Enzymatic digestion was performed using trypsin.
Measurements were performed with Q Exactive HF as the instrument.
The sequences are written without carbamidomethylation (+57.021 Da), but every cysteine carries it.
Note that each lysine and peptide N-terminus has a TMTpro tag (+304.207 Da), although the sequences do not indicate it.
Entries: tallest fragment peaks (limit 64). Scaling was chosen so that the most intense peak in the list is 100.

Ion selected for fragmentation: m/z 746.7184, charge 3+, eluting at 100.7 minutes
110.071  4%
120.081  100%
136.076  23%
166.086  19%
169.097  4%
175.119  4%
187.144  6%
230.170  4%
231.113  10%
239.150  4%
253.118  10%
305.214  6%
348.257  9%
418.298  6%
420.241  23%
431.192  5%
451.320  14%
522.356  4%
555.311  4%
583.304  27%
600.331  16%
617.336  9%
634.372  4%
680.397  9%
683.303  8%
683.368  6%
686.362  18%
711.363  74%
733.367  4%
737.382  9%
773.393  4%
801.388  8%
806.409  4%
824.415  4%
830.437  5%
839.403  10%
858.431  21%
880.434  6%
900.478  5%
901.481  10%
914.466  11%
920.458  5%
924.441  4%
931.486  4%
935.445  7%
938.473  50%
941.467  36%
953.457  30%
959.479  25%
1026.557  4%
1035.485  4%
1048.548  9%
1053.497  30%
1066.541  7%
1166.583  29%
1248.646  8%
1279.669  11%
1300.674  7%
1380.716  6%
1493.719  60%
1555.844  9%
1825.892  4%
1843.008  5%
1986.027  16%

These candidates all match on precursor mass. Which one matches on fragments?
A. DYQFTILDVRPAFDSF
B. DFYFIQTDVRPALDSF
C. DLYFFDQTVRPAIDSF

Choice A (DYQFTILDVRPAFDSF). Looking at matched b and y ions, we get 17 for A, 5 for B and 5 for C.

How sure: almost certain
Assignments:
120.081	Imm-F
136.076	Imm-Y
166.086	y1
169.097	int. PA
253.118	y2
305.214	whole tag
420.241	b1
431.192	int. PAFD
555.311	a2
583.304	b2
683.303	y6
683.368	a3
711.363	b3
830.437	a4
839.403	y7
858.431	b4
920.458	y8-H2O
931.486	a5
938.473	y8
941.467	b5-H2O
959.479	b5
1035.485	y9-H2O
1053.497	y9
1166.583	y10
1279.669	y11
1300.674	b8
1380.716	y12
1555.844	b10
1986.027	b14